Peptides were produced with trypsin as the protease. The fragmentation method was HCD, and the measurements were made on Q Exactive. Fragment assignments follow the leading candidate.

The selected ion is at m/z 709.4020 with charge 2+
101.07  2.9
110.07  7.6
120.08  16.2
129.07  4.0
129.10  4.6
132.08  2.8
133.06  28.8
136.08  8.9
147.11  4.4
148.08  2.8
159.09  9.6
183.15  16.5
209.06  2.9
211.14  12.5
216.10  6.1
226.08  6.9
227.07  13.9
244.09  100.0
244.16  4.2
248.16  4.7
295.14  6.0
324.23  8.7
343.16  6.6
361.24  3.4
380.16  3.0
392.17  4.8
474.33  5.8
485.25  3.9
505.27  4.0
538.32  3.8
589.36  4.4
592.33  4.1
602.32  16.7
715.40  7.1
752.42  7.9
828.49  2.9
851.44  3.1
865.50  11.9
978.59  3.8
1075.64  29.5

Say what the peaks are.
- y1, 147.11
- y2, 248.16
- y3, 361.24
- y4, 474.33
- y5, 589.36
- y6, 752.42
- y7, 865.50
- y8, 978.59
- y9, 1075.64
- y9^2, 538.32
- b2, 244.09
- b3, 343.16
- y1-18, 129.10
- b2-18, 226.08
- b2-17, 227.07
- a2, 216.10
- internal PI-28, 183.15
- internal PI, 211.14
- internal PIL, 324.23
- internal ILYD, 505.27
- internal PILYD, 602.32
- internal PILYDI, 715.40
- immonium Q, 101.07
- immonium Y, 136.08

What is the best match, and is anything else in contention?
DQVPILYDILTK
P(correct): 99%

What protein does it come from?
RNA cytidine acetyltransferase (l(1)G0020, Q9W3C1), residues 35 to 46.